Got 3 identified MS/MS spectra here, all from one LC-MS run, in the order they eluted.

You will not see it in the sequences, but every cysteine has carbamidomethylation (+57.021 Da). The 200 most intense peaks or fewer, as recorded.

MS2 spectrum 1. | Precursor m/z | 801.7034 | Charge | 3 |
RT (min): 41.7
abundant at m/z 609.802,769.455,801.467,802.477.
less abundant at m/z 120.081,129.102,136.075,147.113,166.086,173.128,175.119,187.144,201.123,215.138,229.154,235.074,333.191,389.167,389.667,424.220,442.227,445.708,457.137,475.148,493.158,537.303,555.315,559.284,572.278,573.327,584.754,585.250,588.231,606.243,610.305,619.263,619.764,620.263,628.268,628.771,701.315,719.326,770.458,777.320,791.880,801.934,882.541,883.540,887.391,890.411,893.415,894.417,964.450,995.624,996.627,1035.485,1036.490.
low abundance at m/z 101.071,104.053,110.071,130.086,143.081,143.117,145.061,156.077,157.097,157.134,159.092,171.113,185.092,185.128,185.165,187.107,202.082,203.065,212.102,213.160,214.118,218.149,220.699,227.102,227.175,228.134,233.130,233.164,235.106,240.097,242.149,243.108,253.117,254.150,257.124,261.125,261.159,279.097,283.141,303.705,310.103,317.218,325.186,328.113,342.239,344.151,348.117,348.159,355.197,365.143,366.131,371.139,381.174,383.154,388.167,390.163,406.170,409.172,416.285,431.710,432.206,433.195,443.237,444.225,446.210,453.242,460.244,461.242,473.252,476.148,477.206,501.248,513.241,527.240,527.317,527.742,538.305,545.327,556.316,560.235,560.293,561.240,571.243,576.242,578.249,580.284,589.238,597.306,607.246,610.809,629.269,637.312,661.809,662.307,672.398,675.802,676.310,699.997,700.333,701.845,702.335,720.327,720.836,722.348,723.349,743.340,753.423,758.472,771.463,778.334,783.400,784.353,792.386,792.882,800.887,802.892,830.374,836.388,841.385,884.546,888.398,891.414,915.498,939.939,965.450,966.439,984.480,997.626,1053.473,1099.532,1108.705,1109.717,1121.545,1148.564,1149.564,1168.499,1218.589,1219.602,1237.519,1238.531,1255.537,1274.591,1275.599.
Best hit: HSHATQDLYDSIAAGNYPEWK
Probability correct: 99%
Not ruled out: none found
Calculated mass: 2402.0927 Da | Share of listed intensity explained: 33% | Neutral mass: 2402.088 Da
Annotation:
ion	m/z
imm(Q)	101.071
imm(H)	110.071
y1-H2O	129.102
y1-NH3	130.086
imm(Y)	136.075
y1	147.113
imm(W)	159.092
internal AGN	243.108
y2	333.191
b3-H2O	344.151
internal YDS-H2O	348.117
internal YDS	366.131
b7 2+	389.167
b7 2+ isotope	389.667
internal YPE	390.163
internal AGNY	406.170
b4	433.195
y3-H2O	444.225
b8 2+	445.708
b8 2+ isotope	446.210
b9 2+	527.240
b9 2+ isotope	527.742
y4	559.284
b10-NH3 2+	576.242
b10 2+	584.754
b10 2+ isotope	585.250
b11-H2O 2+	619.263
b11-H2O 2+ isotope	619.764
b11-H2O 2+ 2nd isotope	620.263
b11 2+	628.268
b11 2+ isotope	628.771
b11 2+ 2nd isotope	629.269
b6	662.307
b12-H2O 2+	675.802
b12-H2O 2+ isotope	676.310
y5	722.348
y5 isotope	723.349
b7	777.320
b15 2+	784.353
y6	836.388
b16 2+	841.385
b8	890.411
b8 isotope	891.414
y7	893.415
y7 isotope	894.417
y8	964.450
y8 isotope	965.450
y9	1035.485
y9 isotope	1036.490
b9	1053.473
y10	1148.564
y10 isotope	1149.564
b10	1168.499
y11-NH3	1218.589
y11-NH3 isotope	1219.602
b11-H2O	1237.519
b11-H2O isotope	1238.531
b11	1255.537

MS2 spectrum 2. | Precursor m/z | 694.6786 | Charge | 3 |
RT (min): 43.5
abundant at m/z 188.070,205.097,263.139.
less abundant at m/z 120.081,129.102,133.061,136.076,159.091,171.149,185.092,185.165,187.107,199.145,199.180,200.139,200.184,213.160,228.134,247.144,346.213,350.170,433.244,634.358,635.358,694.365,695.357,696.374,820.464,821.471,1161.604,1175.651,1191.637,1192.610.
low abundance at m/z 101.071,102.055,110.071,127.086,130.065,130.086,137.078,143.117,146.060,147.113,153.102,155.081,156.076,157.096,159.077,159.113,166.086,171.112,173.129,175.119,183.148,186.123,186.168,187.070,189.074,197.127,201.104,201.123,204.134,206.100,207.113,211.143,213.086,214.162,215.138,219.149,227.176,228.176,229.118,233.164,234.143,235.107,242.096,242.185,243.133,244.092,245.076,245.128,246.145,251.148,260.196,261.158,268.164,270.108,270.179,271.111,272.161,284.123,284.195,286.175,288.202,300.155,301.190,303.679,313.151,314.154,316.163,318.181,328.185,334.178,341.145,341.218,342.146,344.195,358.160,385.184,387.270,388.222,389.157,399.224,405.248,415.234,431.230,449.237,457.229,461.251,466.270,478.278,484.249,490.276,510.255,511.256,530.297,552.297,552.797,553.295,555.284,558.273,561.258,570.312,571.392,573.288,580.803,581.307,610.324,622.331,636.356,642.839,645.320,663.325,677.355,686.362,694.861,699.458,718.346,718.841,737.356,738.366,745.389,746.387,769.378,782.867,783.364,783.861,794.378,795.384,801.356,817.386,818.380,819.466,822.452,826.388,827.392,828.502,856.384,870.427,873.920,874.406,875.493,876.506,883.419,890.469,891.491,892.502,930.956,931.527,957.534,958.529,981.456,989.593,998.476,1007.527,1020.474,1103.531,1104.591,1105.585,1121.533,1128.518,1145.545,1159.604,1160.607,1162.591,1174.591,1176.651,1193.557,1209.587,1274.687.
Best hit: NIIHGSDGPETAKDEISLW
Probability correct: 90%
Not ruled out: none found
Calculated mass: 2081.0065 Da | Share of listed intensity explained: 12% | Neutral mass: 2081.014 Da
Annotation:
ion	m/z
imm(E)	102.055
imm(H)	110.071
imm(W)	159.091
a2	200.139
y1	205.097
y1 isotope	206.100
b2	228.134
y2	318.181
b3	341.218
b4-NH3	461.251
b4	478.278
b6	622.331
b14 2+	718.346
b14 2+ isotope	718.841
b7	737.356
b15 2+	782.867
b15 2+ isotope	783.364
b15 2+ 2nd isotope	783.861
b8	794.378
b8 isotope	795.384
b17-H2O 2+	873.920
b9-NH3	874.406
y7	890.469
b18-NH3 2+	930.956
b10	1020.474

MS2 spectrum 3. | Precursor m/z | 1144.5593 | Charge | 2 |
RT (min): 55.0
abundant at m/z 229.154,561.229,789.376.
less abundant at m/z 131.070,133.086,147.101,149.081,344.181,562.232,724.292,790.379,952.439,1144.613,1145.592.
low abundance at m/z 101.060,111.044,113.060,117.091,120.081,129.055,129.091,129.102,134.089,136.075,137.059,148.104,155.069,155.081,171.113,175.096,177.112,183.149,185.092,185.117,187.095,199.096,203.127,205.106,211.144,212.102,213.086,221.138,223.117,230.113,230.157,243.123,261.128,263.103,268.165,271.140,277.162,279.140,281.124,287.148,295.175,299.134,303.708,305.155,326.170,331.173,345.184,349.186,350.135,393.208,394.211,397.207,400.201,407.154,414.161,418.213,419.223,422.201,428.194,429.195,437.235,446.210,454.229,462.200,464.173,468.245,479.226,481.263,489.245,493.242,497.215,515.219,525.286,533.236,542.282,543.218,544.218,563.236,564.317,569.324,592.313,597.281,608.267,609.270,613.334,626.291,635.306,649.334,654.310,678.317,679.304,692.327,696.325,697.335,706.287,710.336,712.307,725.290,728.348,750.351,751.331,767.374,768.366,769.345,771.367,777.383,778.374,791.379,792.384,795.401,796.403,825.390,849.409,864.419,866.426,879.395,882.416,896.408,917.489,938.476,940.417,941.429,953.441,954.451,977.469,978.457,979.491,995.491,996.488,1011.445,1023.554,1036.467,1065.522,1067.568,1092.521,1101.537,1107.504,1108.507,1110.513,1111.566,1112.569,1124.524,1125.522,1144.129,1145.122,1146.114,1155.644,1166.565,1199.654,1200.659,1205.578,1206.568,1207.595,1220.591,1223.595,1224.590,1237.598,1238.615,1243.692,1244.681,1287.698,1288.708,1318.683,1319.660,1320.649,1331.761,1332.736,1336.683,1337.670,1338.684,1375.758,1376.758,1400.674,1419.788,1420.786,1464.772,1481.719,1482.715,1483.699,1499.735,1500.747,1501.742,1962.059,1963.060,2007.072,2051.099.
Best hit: VAGNGPLGEAEDLLYPGGSFDPL
Probability correct: 90%
Not ruled out: none found
Calculated mass: 2287.1008 Da | Share of listed intensity explained: 52% | Neutral mass: 2287.104 Da
Annotation:
ion	m/z
imm(F)	120.081
imm(Y)	136.075
b2	171.113
y2-H2O	211.144
internal PGG	212.102
y2	229.154
y2 isotope	230.157
internal GPL	268.165
internal PGGS	299.134
y3-H2O	326.170
y3	344.181
y3 isotope	345.184
internal SFD	350.135
internal PLGE	397.207
internal GSFD	407.154
internal AEDL	429.195
internal PLGEA	468.245
b6-NH3	479.226
internal PGGSFD	561.229
internal PGGSFD isotope	562.232
internal PGGSFD 2nd isotope	563.236
b7-NH3	592.313
y6	635.306
b8-NH3	649.334
y7	692.327
y8-H2O	771.367
b9-H2O	777.383
b9-NH3	778.374
y8	789.376
y8 isotope	790.379
y8 2nd isotope	791.379
y8 3rd isotope	792.384
b9	795.401
b9 isotope	796.403
b10-NH3	849.409
b10	866.426
y9	952.439
y9 isotope	953.441
y9 2nd isotope	954.451
b11-H2O	977.469
b11-NH3	978.457
b11	995.491
b11 isotope	996.488
y10	1065.522
b12	1110.513
b13-H2O	1205.578
b13-NH3	1206.568
b13	1223.595
b13 isotope	1224.590
b14-H2O	1318.683
b14-NH3	1319.660
b14	1336.683
b15-H2O	1481.719
b15-NH3	1482.715
b15	1499.735
b15 isotope	1500.747
b15 2nd isotope	1501.742

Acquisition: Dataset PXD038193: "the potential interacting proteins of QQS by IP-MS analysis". The biological material was derived from Arabidopsis thaliana. Enzyme used for proteolysis: trypsin. How were the spectra acquired? On LTQ, using HCD.